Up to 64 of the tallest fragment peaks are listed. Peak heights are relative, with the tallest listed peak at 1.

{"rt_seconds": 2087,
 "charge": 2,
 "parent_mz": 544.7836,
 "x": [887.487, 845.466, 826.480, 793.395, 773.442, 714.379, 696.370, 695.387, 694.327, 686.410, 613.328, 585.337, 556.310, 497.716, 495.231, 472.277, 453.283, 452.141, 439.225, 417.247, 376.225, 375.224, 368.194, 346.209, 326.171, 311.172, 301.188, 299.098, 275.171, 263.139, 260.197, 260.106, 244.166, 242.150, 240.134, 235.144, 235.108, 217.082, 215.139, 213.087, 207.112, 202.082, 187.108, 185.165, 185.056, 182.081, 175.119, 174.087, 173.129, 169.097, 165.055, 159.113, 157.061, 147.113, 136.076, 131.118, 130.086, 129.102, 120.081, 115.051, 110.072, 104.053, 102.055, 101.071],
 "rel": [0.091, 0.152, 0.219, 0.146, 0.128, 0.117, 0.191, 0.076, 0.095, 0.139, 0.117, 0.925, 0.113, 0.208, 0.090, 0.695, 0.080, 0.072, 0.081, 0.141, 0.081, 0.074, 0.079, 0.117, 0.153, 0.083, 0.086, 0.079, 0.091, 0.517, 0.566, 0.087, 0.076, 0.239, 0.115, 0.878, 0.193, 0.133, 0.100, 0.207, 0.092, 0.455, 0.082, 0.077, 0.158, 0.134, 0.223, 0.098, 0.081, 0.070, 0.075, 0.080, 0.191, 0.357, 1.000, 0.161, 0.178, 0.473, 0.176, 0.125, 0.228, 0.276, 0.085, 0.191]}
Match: SNNSTLPDIK
Match confidence: confident, 99%
Modifications: none | Mass error: +1.6 ppm | Share of listed intensity explained: 28% | Bonds covered: 7 of 9 | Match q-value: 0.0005 | Species: Drosophila melanogaster | Neutral mass: 1087.553 Da | Residues the ladder does not order: S1-N2, T5-L6
Interpreted peaks: 129.102 y1-H2O | 130.086 y1-NH3 | 147.113 y1 | 174.087 a2 | 185.056 b2-NH3 | 202.082 b2 | 260.197 y2 | 299.098 b3-NH3 | 326.171 LPD internal | 375.224 y3 | 472.277 y4 | 686.410 y6 | 773.442 y7 | 887.487 y8

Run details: Source species: Drosophila melanogaster. Protease used: trypsin. Data were collected with HCD fragmentation on Q Exactive.